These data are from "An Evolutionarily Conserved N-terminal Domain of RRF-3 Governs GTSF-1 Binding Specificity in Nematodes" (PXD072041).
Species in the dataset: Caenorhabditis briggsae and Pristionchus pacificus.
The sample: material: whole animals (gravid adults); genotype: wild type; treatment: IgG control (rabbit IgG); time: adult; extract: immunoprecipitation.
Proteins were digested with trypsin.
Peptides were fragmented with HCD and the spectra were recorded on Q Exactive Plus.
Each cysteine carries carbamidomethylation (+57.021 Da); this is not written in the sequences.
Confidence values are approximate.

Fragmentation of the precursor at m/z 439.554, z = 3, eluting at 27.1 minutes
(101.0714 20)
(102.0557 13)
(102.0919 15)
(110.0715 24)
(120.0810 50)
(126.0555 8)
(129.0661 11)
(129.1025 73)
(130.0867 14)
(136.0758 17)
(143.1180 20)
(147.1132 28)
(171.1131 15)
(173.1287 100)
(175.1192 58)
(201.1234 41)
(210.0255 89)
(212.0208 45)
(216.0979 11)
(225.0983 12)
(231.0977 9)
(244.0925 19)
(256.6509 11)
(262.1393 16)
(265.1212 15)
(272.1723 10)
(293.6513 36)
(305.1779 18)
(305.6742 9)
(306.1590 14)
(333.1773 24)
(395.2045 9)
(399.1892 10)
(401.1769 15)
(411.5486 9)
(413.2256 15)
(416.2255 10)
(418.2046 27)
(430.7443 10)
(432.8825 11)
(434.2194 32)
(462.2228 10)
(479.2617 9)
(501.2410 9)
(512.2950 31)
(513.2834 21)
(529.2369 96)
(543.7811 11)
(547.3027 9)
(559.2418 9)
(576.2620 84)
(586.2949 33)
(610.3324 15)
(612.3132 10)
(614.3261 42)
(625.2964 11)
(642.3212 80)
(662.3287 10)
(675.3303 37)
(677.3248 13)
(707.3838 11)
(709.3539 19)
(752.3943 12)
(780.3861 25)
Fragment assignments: y1 147.11, y2 262.14, y3 333.18, y4 462.22, y5 576.26, y6 675.33, b3 401.18, b4 529.24, b4(2+) 265.12, b5 642.32, y1-H2O 129.10, y1-NH3 130.09, y5-NH3 559.24, b5-NH3 625.30, a4 501.24, a5 614.33, Q immonium 101.07, E immonium 102.06
Best hit: RDEQLVNEADK [0.99]
PTMs: none; Theoretical neutral mass: 1315.6368 Da; Backbone bonds with an ion: 8 of 10; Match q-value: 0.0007; Source protein: Acetyl-CoA carboxylase (WBGene00095227, A0A2A6CU41)